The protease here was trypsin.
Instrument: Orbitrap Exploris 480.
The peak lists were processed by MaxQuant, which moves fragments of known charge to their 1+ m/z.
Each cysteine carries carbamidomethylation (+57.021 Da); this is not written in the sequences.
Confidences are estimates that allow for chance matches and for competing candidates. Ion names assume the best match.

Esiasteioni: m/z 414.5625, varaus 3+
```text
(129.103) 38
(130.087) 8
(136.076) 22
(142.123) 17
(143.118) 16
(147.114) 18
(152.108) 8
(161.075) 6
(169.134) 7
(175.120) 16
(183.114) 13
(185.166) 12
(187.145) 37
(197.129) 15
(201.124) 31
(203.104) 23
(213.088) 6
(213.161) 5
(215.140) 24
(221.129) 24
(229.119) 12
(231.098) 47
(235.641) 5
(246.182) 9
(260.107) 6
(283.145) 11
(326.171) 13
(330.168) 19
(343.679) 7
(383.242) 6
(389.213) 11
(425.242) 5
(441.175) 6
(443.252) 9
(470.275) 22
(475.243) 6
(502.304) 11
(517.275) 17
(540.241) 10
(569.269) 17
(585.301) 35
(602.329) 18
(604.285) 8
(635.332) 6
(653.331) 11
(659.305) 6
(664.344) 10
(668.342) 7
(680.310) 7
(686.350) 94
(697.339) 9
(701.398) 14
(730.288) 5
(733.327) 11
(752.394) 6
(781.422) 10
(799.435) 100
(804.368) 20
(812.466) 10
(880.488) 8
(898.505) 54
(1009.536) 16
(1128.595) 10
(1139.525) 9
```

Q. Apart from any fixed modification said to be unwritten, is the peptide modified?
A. No, none.

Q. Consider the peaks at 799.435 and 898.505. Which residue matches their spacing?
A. Delta = 99.070; match: valine (V) (residue mass 99.068).

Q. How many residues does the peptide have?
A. Its length is 11 residues.

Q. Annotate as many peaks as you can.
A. {"y1": 147.114, "y2": 246.182, "y3": 383.242, "y4": 470.275, "y4++": 235.641, "y5": 585.301, "y6": 686.350, "y6++": 343.679, "y7": 799.435, "y8": 898.505, "y10": 1128.595, "b2": 215.140, "b4": 443.252, "y1-H2O": 129.103, "y1-NH3": 130.087, "y6-H2O": 668.342, "y7-H2O": 781.422, "y8-H2O": 880.488, "y9-H2O": 1009.536, "b2-H2O": 197.129, "b3-H2O": 326.171, "b4-H2O": 425.242, "a2": 187.145, "int. VL-CO": 185.166, "int. EV-CO": 201.124, "int. TE-CO": 203.104, "int. TE-H2O": 213.088, "int. VL": 213.161, "int. EV": 229.119, "int. TE": 231.098, "int. TEV": 330.168, "int. TDSH": 441.175}

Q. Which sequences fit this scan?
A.
  LTEVLTDSHVK (prob. 0.99)

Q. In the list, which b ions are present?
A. b2 and b4.

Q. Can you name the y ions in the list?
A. y1, y2, y3, y4, y5, y6, y7, y8 and y10.